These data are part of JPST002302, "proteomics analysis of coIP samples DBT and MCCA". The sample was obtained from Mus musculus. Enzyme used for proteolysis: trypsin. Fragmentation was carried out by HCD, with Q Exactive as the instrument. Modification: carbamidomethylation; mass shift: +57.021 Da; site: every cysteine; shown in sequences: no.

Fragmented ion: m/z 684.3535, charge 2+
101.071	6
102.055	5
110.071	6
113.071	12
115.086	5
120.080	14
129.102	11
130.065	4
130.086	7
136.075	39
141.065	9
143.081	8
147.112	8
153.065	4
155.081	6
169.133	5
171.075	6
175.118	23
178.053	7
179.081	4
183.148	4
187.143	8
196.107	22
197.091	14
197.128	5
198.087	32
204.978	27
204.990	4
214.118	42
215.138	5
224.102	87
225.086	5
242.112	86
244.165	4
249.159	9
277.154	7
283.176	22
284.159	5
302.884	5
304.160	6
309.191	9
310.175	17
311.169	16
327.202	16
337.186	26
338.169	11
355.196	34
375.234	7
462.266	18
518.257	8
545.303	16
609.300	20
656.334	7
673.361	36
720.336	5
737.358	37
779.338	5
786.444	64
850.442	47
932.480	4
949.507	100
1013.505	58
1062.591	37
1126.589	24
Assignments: 101.071 -> Q immonium, 113.071 -> a1, 136.075 -> Y immonium, 141.065 -> b1, 175.118 -> y1, 187.143 -> internal TL-CO, 197.128 -> internal TL-H2O, 214.118 -> a2, 215.138 -> internal TL, 224.102 -> b2-H2O, 225.086 -> b2-NH3, 242.112 -> b2, 249.159 -> internal LY-CO, 277.154 -> internal LY, 327.202 -> a3, 337.186 -> b3-H2O, 338.169 -> b3-NH3, 355.196 -> b3, 375.234 -> y3, 462.266 -> y4, 518.257 -> b4, 545.303 -> y5-CH4SO, 609.300 -> y5, 673.361 -> y6-CH4SO, 720.336 -> y6-NH3, 737.358 -> y6, 786.444 -> y7-CH4SO, 850.442 -> y7, 949.507 -> y8-CH4SO, 1013.505 -> y8, 1062.591 -> y9-CH4SO, 1126.589 -> y9
Proposed peptide: [Delta:H(2)C(2)]-NTLYLQM[Oxidation]SSLR
Reliability: probable, 85%
Alternative assignments: something unlisted (unlikely, 15%)
Cleavages seen: 9 of 10 | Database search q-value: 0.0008 | Measured neutral mass: 1366.692 Da | Order not shown by the fragments: S9-L10